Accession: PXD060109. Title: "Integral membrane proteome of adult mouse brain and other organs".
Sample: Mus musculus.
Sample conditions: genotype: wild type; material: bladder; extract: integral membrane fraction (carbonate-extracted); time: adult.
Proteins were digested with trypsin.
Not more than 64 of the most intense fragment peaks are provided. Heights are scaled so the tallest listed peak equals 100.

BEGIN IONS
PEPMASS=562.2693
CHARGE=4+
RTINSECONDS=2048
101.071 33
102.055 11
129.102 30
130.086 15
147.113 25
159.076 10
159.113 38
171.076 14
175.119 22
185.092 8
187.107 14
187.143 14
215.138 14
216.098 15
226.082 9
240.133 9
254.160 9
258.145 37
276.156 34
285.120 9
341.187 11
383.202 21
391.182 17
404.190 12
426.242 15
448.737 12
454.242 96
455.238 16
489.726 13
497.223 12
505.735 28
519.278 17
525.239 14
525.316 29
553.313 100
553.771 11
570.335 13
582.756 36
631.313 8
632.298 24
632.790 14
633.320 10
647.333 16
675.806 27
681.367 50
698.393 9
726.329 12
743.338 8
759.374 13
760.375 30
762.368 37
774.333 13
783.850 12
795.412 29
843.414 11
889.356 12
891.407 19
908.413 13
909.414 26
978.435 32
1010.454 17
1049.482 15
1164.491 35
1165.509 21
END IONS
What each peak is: 147.113 (y1+ +K) | 276.156 (y2+ +E) | 391.182 (y3+ +D) | 519.278 (y4+ +K) | 647.333 (y5+ +Q) | 762.368 (y6+ +D) | 891.407 (y7+ +E) | 978.435 (y8+ +S) | 489.726 (y8++) | 1049.482 (y9+ +A) | 525.239 (y9++) | 1164.491 (y10+ +D) | 582.756 (y10++) | 632.298 (y11++ +V) | 675.806 (y12++ +S) | 726.329 (y13++ +T) | 254.160 (b2+ +RP) | 383.202 (b3+ +E) | 454.242 (b4+ +A) | 553.313 (b5+ +V) | 681.367 (b6+ +Q) | 341.187 (b6++) | 795.412 (b7+ +N) | 448.737 (b8++ +T) | 129.102 (y1-H2O+) | 130.086 (y1-NH3+) | 258.145 (y2-H2O+) | 774.333 (y14-H2O++) | 525.316 (a5+) | 159.076 (internal-AS) | 159.113 (internal-SV-CO) | 187.107 (internal-SV) | 216.098 (internal-NT) | 101.071 (Imm-Q) | 102.055 (Imm-E)
Candidate peptides:
1) RPEAVQNTSVDASEDQKDEK: very strong
Modified residues: none
Molecular formula: C90H148N28O39
Calculated monoisotopic mass: 2245.0458 Da
Mass error: +1.0 ppm
Measured neutral mass: 2245.048 Da
Order not shown by the fragments: R1-P2